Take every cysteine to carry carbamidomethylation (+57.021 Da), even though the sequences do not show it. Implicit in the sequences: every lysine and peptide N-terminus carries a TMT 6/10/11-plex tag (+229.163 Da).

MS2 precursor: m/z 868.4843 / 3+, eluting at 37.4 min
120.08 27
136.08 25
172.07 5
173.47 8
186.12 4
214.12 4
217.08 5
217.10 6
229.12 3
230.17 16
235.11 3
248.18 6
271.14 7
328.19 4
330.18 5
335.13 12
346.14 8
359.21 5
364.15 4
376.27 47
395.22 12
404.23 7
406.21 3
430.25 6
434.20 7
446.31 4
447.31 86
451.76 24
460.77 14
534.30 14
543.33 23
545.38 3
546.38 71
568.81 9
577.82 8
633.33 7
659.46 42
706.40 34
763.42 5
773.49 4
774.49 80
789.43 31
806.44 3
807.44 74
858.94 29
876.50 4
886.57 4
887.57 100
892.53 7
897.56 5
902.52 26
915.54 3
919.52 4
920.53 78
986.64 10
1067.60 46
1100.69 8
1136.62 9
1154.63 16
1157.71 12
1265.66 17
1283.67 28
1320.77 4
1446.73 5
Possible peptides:
#1 EALYTIFSEYGNVIDIVAK 0.99
Modified residues: only the fixed ones
Formula: C116[13C]8H193N23[15N]2O35
Calculated monoisotopic mass: 2602.4300 Da
Error: +0.4 ppm
Bond coverage: 18 of 18
From protein: RRM domain-containing protein (CTHT_0033900, G0S622)
Residues: 30-48
Taxon: Chaetomium thermophilum
Order not shown by the fragments: none
Annotated peaks:
| m/z | ion |
|---|---|
| 120.08 | imm. F |
| 136.08 | imm. Y |
| 172.07 | internal-GN |
| 186.12 | internal-NV-CO |
| 214.12 | internal-NV |
| 217.08 | internal-SE |
| 217.10 | internal-FS-H2O |
| 229.12 | internal-ID |
| 230.17 | tag ion |
| 235.11 | internal-FS |
| 271.14 | internal-GNV |
| 328.19 | internal-VID |
| 335.13 | internal-YGN |
| 346.14 | internal-FSE-H2O |
| 359.21 | b(1) |
| 364.15 | internal-FSE |
| 376.27 | y(1) |
| 430.25 | b(2) |
| 434.20 | internal-YGNV |
| 447.31 | y(2) |
| 543.33 | b(3) |
| 546.38 | y(3) |
| 659.46 | y(4) |
| 706.40 | b(4) |
| 774.49 | y(5) |
| 789.43 | b(5)-H2O |
| 807.44 | b(5) |
| 887.57 | y(6) |
| 892.53 | a(6) |
| 902.52 | b(6)-H2O |
| 920.53 | b(6) |
| 986.64 | y(7) |
| 1067.60 | b(7) |
| 1100.69 | y(8) |
| 1136.62 | b(8)-H2O |
| 1154.63 | b(8) |
| 1157.71 | y(9) |
| 1265.66 | b(9)-H2O |
| 1283.67 | b(9) |
| 1320.77 | y(10) |
| 1446.73 | b(10) |

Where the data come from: organism=Thermochaetoides thermophila. The sample: strain: CGMCC 3.17990; material: mycelium; medium: CCM medium; time: 3 days growth; temperature: 30, 50 and 55 °C mixed in one TMT set; fraction: 15. Protease: trypsin. MS instrument: Q Exactive Plus | fragmentation: HCD.